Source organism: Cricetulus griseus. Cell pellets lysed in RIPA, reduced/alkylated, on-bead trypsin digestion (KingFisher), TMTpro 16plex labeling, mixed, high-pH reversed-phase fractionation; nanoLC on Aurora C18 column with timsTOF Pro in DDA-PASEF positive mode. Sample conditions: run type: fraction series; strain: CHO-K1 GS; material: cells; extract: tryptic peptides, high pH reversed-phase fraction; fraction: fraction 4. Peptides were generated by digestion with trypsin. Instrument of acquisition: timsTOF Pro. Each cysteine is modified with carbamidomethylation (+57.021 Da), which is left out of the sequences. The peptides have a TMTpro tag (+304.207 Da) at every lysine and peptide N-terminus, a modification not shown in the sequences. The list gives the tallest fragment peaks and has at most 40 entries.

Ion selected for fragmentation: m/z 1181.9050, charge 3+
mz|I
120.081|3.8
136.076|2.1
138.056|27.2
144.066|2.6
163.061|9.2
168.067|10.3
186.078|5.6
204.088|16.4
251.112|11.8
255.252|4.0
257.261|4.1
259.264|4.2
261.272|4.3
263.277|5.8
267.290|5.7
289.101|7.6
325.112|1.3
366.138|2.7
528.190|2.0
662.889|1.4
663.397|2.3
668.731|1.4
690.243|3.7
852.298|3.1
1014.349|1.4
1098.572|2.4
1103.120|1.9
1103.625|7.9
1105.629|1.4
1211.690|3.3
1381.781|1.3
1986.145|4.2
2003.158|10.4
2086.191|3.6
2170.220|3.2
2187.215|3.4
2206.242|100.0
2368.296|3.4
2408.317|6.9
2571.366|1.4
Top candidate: no peptide assigned